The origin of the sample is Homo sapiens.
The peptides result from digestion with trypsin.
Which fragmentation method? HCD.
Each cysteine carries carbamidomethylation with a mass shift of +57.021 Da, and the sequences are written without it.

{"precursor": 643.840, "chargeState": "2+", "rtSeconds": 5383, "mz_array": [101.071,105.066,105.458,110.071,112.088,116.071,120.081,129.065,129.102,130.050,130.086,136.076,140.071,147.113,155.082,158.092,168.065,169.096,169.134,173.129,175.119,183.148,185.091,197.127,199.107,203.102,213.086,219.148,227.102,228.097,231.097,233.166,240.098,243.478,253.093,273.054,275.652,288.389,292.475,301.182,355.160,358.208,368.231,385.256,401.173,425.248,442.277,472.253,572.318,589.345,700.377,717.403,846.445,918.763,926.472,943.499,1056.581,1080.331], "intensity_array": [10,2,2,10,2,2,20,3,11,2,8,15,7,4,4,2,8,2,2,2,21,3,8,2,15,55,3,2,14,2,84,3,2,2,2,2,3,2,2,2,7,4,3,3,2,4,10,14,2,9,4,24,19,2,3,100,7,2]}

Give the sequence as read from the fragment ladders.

Precursor m/z = 643.840, charge = 2+, neutral mass = 1285.665 Da.

The y-ion series, read from the C-terminus, with a start of 19.018 (water plus a proton):
y1 175.119: +156.101 = R
y3 385.256: +210.137 = maybe L/I + P; order not shown
y4 442.277: +57.021 = G
y5 589.345: +147.068 = F
y6 717.403: +128.058 = Q
y7 846.445: +129.042 = E
y8 943.499: +97.054 = P
y9 1056.581: +113.082 = L/I
MH+ - last y ion: 230.09 = maybe E + T, or M + V; order not shown

That gives [gap 230.09]LPEQFG[gap 210.137]R; these steps do not settle the rest. L is written for L/I.

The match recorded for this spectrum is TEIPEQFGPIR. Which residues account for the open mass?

The gap of 230.09 is TE, calculated 230.090.
The gap of 210.137 is PI, calculated 210.137.
Calculated mass 1285.667 Da; observed 1285.665 Da.

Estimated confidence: near certain, 99%
Assigned peaks: {"y1": 175.119, "y3": 385.256, "y4": 442.277, "y5": 589.345, "y6": 717.403, "y7": 846.445, "y8": 943.499, "y8++": 472.253, "y9": 1056.581, "b2": 231.097, "y1-NH3": 158.092, "y3-NH3": 368.231, "y4-NH3": 425.248, "y5-NH3": 572.318, "y6-NH3": 700.377, "y8-NH3": 926.472, "b2-H2O": 213.086, "a2": 203.102, "internal-GP": 155.082, "internal-PE-CO": 199.107, "internal-PE": 227.102, "internal-PEQ": 355.160, "immonium Q": 101.071, "immonium R-NH3": 112.088, "immonium F": 120.081}